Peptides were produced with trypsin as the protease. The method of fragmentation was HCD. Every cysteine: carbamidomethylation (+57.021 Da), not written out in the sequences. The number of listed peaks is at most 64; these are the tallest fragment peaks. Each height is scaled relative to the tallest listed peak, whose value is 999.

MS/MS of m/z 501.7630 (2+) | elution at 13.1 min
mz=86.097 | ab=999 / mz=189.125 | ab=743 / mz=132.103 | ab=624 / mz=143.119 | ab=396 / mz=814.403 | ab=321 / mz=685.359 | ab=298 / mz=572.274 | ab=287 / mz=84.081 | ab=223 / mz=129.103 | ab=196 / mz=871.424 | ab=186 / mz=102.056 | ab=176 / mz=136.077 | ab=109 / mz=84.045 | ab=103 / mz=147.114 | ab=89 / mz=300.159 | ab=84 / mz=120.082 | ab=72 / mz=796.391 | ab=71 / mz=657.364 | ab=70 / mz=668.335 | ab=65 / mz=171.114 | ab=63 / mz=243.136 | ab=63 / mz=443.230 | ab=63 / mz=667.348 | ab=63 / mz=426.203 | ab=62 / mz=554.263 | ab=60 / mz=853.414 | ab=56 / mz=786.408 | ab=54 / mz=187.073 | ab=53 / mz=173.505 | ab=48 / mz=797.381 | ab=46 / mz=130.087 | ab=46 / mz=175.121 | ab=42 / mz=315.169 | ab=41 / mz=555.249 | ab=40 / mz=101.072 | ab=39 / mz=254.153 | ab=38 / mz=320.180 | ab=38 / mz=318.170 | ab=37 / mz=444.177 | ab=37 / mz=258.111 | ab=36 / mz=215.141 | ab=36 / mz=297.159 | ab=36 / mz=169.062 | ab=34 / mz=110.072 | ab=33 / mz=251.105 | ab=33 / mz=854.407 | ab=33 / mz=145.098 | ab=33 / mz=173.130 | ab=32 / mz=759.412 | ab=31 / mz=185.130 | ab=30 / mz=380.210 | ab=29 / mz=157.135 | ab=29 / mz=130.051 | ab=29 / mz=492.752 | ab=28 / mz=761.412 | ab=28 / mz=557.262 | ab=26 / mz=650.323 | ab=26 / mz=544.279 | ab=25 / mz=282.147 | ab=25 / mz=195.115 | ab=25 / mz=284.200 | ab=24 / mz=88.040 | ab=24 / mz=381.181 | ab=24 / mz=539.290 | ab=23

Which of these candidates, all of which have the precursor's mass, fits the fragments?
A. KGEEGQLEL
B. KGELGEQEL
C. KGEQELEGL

Option C, KGEQELEGL. b and y ions matched: 3 for A, 4 for B and 9 for C.

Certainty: 0.99
Marked peaks: 132.10 y1+ | 189.13 y2+ | 318.17 y3+ | 315.17 b3+ | 443.23 b4+ | 572.27 b5+ | 685.36 b6+ | 814.40 b7+ | 871.42 b8+ | 171.11 y2-H2O+ | 300.16 y3-H2O+ | 297.16 b3-H2O+ | 426.20 b4-NH3+ | 554.26 b5-H2O+ | 555.25 b5-NH3+ | 667.35 b6-H2O+ | 668.34 b6-NH3+ | 796.39 b7-H2O+ | 797.38 b7-NH3+ | 853.41 b8-H2O+ | 544.28 a5+ | 657.36 a6+ | 786.41 a7+ | 169.06 int(GE-H2O) | 187.07 int(GE) | 215.14 int(EL-CO) | 243.14 int(EL) | 258.11 int(EQ) | 444.18 int(GEQE) | 84.05 imm(E-H2O) | 84.08 imm(K-NH3) | 86.10 imm(L/I) | 101.07 imm(Q) | 102.06 imm(E)